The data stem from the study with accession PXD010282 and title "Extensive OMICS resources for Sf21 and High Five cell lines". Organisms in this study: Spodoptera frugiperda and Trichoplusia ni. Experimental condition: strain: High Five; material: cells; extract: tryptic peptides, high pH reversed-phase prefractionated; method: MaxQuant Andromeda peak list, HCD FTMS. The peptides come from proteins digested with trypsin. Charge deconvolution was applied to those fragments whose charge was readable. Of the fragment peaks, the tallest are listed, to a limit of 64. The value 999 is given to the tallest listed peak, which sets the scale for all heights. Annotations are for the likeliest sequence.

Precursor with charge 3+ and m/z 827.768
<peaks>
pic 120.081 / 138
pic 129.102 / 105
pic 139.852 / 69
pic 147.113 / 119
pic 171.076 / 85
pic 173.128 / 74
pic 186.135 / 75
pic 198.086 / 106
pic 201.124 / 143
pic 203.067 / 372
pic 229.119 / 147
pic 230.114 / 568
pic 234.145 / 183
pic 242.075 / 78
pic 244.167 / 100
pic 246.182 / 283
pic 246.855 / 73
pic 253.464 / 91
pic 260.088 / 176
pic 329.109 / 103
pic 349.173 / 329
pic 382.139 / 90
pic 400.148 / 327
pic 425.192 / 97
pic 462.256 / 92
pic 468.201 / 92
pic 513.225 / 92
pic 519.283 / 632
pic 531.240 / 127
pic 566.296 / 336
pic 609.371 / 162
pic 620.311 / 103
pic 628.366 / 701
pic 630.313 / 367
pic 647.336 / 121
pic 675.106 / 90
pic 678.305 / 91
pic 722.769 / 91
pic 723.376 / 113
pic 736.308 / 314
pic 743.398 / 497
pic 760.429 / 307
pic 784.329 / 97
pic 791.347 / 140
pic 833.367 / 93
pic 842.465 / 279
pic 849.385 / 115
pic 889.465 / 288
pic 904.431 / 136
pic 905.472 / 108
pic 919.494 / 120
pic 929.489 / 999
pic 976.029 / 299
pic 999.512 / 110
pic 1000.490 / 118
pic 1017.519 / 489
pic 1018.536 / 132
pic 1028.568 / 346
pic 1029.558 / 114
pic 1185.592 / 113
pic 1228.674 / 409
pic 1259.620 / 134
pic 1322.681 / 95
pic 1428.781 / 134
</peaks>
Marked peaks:
y1 +K	147.113
y2 +V	246.182
y6	628.366
y7 +N[Deamidated]	743.398
y8 +V	842.465
y9 +S	929.489
y10 +V	1028.568
y12 +SL	1228.674
y14 +TV	1428.781
y18^2+	919.494
y19^2+ +L	976.029
b2 +SD	203.067
b3 +G	260.088
b6 +SAI	531.240
y1-18	129.102
b3-18	242.075
b4-18	329.109
b5-18	400.148
b6-18	513.225
int LS-28	173.128
int LS	201.124
int LD	229.119
Peptide call: SDGSAILSQGHTVSLVSVN[Deamidated]GPLDVK, confident, 99%
Calculated monoisotopic mass: 2480.2758 Da
Taxon: Trichoplusia ni
Precursor neutral mass: 2480.282 Da